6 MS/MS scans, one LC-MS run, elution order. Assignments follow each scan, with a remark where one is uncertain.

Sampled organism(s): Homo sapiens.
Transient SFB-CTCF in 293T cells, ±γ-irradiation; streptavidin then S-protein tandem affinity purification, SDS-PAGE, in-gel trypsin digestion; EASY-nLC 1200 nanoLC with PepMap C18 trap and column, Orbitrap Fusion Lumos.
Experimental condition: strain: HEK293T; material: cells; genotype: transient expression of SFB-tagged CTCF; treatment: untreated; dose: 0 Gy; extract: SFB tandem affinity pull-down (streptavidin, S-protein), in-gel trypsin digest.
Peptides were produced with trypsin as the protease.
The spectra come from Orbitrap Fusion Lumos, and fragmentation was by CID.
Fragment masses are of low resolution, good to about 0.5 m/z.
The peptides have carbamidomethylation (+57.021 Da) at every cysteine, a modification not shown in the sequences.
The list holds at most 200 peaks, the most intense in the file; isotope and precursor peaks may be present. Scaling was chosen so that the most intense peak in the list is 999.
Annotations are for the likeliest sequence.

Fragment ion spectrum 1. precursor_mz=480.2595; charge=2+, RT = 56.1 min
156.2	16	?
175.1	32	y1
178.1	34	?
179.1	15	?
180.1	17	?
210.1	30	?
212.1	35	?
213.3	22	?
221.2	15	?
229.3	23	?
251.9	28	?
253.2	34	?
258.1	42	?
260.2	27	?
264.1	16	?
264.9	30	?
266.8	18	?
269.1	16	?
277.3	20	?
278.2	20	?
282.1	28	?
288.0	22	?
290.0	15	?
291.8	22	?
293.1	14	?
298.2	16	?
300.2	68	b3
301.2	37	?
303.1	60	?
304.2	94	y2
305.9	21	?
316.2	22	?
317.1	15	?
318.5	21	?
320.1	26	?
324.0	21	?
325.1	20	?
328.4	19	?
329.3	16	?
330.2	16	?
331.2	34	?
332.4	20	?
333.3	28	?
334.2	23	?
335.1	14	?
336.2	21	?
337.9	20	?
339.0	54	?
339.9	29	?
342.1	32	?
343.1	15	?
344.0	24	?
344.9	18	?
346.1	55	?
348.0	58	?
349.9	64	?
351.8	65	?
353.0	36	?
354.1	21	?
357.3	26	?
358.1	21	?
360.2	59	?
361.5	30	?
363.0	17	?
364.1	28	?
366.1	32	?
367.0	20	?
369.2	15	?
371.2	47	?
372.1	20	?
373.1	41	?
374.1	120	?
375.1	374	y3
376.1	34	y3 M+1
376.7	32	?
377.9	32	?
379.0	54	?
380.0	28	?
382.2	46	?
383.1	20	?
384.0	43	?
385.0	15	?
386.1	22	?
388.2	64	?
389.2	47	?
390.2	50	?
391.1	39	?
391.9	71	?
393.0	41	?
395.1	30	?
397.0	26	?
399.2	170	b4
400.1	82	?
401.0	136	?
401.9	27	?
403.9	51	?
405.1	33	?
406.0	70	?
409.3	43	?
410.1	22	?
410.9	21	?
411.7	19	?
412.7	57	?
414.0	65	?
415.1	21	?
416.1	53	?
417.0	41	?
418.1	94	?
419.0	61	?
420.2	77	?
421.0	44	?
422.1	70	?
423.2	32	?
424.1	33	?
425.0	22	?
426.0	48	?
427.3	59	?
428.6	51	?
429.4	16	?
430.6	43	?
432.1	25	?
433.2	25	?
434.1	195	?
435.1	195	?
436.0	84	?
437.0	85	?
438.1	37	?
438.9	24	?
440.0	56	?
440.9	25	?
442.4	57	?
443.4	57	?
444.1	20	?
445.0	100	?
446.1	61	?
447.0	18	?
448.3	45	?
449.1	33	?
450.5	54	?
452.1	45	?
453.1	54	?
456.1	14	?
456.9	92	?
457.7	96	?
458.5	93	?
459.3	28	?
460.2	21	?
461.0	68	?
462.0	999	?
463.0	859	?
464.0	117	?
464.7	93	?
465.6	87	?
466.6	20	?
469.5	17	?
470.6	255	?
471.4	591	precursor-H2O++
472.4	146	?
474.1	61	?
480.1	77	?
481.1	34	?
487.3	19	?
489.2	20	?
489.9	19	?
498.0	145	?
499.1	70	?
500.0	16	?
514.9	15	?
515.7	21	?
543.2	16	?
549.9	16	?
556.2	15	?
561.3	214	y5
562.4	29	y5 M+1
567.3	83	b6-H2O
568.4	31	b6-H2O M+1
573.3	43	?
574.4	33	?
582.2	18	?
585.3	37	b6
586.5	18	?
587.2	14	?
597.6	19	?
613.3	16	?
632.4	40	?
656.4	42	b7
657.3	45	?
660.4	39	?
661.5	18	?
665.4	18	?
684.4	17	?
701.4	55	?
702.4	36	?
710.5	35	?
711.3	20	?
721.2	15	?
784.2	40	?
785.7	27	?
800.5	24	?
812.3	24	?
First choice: [Formyl]-ISAVSVAER
Assignment confidence: high
Formula: C40H70N12O15
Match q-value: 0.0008
Order not shown by the fragments: I1-A3, S5-V6

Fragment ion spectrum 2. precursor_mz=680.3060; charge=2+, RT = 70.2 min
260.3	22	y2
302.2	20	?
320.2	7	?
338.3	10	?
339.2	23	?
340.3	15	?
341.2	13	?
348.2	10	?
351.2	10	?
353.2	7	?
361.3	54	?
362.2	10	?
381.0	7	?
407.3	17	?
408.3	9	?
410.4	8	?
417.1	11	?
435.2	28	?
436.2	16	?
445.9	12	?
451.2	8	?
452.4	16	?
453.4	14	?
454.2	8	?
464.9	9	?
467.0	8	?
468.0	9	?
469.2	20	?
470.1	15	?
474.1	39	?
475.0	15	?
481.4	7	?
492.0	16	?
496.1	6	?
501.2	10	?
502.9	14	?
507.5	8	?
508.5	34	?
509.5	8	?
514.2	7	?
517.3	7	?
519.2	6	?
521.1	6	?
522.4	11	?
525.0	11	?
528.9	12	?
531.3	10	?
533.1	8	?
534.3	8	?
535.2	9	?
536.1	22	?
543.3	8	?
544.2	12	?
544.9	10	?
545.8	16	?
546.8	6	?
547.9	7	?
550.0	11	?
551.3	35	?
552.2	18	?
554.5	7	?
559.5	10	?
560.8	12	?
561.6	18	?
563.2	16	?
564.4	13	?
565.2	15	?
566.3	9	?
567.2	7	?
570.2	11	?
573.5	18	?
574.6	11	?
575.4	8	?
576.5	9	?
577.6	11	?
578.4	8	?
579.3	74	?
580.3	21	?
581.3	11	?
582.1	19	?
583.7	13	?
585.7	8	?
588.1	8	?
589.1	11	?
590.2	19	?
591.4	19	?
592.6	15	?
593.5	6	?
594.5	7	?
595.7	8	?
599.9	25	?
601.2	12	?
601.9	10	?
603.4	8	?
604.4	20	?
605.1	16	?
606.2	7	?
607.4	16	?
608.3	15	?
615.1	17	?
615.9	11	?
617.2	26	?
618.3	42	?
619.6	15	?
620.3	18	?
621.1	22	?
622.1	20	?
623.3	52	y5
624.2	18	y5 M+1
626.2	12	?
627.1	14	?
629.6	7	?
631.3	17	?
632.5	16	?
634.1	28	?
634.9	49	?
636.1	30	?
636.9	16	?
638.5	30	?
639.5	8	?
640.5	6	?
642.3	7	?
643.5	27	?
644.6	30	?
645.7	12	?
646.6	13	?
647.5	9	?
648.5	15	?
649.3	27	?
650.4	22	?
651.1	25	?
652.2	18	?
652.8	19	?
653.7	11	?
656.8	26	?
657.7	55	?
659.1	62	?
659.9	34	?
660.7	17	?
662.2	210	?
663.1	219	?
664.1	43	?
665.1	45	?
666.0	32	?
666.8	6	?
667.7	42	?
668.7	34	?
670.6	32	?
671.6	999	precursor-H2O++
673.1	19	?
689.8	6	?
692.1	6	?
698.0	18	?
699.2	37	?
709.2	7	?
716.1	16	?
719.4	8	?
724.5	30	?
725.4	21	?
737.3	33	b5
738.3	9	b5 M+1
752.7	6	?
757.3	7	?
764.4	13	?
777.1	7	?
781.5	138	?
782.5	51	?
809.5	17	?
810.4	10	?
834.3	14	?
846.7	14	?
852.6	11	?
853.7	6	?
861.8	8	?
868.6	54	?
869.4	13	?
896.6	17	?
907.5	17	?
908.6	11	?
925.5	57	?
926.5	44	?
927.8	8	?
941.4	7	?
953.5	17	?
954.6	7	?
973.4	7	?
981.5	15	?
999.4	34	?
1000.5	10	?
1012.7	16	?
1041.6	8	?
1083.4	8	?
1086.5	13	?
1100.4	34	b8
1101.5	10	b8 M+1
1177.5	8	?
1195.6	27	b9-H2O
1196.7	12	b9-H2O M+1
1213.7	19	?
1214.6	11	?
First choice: [Formyl]-WM[Oxidation]SCKSEFLK
Assignment confidence: low

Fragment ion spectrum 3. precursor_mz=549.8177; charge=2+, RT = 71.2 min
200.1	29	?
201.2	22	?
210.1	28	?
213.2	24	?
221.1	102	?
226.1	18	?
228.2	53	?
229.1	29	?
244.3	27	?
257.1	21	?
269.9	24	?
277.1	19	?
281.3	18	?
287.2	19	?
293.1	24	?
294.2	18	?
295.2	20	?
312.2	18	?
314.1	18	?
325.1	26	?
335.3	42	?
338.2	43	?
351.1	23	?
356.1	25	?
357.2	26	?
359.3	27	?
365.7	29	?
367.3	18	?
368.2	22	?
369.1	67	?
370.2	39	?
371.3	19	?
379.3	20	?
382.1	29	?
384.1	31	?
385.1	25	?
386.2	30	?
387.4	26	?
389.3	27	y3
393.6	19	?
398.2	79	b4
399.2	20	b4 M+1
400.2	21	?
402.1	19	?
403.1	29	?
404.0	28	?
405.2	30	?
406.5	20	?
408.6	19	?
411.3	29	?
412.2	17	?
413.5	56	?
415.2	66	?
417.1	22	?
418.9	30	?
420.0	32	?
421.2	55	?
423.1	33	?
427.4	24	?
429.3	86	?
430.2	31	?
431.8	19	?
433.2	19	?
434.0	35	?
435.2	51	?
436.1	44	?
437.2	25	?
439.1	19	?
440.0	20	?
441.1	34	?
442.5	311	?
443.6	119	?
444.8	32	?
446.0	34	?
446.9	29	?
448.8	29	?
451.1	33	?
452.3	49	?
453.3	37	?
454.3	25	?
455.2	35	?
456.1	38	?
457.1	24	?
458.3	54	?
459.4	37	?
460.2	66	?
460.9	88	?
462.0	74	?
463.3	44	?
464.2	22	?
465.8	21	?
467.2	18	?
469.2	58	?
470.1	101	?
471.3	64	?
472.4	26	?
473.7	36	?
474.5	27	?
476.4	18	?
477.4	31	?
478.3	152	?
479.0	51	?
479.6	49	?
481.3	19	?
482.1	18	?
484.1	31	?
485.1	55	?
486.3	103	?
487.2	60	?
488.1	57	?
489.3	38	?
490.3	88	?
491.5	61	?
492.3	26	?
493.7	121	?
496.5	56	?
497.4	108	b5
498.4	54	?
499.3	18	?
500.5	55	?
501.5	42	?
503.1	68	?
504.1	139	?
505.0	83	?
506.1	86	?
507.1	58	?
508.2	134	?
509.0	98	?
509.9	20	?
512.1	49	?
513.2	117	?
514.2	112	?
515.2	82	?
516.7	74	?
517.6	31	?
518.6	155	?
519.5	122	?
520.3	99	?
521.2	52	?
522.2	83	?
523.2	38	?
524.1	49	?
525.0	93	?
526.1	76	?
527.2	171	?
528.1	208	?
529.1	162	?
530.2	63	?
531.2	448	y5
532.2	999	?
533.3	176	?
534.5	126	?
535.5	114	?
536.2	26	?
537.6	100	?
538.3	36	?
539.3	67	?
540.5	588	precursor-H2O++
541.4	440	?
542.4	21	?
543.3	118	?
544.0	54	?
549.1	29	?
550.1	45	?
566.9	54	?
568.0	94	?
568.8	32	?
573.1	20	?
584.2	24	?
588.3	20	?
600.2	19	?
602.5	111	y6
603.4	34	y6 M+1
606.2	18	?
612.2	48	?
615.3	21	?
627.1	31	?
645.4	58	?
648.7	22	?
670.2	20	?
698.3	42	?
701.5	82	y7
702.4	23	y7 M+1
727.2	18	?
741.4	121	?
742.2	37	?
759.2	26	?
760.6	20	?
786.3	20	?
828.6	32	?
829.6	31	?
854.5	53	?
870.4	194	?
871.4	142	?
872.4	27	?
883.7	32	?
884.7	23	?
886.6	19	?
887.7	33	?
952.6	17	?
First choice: [Formyl]-IAGQVAAANKK
Assignment confidence: high
Formula: C47H83N15O15
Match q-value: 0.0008
Order not shown by the fragments: I1-Q4, N9-K11

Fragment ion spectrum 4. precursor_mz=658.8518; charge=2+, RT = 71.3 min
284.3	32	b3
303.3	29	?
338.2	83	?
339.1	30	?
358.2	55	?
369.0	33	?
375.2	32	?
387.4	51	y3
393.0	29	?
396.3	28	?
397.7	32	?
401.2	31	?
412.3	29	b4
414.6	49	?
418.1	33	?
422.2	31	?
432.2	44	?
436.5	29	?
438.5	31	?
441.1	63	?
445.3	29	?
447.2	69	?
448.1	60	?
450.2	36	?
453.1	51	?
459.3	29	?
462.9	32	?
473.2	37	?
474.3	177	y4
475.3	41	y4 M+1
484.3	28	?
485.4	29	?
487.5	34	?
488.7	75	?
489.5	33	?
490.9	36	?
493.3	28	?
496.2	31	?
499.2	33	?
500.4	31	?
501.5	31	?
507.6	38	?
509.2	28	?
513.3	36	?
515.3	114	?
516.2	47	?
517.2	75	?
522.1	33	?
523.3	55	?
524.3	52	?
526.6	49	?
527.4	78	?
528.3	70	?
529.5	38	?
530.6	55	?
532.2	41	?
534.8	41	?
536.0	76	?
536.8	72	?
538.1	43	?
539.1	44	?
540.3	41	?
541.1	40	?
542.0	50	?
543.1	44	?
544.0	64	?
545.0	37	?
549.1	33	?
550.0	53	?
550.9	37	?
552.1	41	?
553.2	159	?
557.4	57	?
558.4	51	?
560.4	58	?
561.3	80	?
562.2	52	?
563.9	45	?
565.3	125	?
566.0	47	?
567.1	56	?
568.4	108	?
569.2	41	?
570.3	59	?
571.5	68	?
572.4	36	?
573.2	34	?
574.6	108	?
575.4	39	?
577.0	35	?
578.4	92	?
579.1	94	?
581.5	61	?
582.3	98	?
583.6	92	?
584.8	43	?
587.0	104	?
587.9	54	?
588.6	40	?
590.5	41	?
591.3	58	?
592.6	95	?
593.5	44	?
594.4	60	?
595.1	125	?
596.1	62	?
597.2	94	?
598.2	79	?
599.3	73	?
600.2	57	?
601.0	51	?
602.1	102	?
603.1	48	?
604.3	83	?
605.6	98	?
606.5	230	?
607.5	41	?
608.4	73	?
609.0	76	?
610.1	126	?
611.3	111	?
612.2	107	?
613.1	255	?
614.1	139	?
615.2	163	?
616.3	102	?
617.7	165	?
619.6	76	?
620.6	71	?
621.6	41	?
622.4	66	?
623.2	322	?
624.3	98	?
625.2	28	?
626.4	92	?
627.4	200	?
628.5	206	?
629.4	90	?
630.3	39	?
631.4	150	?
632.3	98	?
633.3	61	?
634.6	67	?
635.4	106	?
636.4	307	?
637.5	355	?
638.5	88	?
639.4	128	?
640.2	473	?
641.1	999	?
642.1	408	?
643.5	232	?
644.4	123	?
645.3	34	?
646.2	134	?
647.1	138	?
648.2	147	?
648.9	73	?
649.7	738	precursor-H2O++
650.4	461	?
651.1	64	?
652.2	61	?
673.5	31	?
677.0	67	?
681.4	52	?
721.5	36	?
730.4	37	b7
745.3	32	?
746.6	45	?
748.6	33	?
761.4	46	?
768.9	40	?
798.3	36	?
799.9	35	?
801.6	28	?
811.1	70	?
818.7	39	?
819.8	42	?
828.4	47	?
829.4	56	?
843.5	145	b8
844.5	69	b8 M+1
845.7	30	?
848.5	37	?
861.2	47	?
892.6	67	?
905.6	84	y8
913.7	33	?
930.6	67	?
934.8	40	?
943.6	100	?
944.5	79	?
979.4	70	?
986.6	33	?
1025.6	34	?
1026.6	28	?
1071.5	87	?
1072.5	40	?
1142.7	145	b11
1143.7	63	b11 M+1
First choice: [Formyl]-LAAQSCALSLVR
Assignment confidence: moderate

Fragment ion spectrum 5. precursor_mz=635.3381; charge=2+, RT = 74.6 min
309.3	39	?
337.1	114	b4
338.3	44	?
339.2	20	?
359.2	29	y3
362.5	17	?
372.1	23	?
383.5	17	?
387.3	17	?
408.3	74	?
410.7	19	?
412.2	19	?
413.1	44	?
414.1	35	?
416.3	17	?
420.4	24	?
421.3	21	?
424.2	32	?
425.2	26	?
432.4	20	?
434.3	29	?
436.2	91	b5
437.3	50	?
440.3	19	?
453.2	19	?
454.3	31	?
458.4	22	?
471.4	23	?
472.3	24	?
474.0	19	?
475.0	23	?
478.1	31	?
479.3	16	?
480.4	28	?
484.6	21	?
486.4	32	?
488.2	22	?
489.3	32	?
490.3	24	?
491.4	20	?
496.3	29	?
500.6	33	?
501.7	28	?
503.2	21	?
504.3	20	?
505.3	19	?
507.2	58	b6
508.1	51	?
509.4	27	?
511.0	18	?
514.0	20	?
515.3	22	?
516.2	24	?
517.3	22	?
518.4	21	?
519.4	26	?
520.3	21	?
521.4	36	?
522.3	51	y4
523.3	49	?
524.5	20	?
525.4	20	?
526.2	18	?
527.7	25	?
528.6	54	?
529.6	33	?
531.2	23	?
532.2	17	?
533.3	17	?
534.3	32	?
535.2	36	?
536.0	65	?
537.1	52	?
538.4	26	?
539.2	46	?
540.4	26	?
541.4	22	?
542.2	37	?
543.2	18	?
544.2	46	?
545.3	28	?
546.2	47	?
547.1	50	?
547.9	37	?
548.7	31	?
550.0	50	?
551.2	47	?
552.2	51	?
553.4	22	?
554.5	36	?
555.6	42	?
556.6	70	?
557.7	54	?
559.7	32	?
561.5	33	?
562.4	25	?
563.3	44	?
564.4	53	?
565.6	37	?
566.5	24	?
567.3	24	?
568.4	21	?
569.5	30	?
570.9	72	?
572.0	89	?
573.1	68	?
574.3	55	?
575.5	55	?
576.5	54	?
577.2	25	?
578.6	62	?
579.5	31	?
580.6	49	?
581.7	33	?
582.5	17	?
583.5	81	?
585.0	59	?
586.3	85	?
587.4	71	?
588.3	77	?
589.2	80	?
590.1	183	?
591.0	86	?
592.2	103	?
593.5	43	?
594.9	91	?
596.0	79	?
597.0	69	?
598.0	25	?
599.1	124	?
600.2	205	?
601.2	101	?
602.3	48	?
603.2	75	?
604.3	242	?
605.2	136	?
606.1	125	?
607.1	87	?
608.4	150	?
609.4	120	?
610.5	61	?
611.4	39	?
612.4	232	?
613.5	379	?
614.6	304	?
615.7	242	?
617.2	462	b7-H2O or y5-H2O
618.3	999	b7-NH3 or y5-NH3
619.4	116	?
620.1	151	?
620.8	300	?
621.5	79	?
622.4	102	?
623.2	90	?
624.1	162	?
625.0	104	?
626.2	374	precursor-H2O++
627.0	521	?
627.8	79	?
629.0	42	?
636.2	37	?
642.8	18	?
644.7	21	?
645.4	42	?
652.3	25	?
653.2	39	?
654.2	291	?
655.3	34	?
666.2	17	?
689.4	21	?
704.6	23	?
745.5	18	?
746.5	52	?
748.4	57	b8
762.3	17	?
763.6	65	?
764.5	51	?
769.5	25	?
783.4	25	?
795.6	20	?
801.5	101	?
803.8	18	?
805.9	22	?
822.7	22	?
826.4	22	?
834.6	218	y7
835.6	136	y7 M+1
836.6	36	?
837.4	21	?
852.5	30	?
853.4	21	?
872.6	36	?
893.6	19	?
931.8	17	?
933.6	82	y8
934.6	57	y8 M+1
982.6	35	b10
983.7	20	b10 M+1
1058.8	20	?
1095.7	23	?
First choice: [Formyl]-GGGHVAQIYAIR
Assignment confidence: low

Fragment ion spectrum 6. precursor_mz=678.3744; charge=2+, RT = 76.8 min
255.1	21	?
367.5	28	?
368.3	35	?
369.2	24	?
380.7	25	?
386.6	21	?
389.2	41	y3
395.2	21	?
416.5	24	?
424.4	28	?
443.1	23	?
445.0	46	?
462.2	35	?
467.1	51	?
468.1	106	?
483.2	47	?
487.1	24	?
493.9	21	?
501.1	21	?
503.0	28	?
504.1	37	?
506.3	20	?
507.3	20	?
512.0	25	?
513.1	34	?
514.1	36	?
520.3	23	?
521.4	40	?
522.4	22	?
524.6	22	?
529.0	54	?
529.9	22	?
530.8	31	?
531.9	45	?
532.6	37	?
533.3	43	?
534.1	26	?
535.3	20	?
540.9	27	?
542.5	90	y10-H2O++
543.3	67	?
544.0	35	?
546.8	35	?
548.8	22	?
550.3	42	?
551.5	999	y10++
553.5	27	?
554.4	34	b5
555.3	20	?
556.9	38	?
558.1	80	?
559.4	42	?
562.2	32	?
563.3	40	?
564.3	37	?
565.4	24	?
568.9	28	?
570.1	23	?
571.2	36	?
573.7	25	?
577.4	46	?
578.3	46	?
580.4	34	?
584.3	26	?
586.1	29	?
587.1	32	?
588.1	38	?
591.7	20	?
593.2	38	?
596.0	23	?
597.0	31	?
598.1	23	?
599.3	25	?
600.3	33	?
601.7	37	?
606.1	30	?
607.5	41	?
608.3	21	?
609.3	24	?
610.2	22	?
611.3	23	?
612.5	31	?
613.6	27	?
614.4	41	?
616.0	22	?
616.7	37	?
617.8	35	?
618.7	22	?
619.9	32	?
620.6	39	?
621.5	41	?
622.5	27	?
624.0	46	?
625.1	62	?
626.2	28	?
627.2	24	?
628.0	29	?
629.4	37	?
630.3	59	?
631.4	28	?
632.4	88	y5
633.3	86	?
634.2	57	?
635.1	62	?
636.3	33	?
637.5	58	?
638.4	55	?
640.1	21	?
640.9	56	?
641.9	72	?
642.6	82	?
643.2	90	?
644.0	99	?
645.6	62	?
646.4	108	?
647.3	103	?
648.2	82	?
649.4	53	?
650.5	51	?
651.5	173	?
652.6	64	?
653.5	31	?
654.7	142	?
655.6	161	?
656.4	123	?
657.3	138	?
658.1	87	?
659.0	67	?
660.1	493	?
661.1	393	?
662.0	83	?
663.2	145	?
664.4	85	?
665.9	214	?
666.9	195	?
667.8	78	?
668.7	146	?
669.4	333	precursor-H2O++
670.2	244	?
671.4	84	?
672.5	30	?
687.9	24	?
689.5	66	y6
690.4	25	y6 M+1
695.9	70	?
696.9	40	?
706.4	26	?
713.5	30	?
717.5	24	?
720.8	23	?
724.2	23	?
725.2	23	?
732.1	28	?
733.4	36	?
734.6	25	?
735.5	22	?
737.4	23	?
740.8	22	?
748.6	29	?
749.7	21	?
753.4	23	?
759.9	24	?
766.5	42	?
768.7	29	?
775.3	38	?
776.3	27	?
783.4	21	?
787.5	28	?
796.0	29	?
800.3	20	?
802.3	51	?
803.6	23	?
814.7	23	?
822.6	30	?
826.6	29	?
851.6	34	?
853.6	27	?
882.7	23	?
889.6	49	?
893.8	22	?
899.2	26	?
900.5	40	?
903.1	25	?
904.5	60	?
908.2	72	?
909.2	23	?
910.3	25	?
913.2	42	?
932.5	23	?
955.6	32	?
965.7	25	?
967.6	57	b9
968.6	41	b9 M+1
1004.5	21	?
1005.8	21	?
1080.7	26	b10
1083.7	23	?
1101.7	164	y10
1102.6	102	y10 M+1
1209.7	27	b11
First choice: [Formyl]-LIPDSIGKDIEK
Assignment confidence: high
Formula: C60H102N14O21
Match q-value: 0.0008
Order not shown by the fragments: L1-I2, P3-S5, K8-D9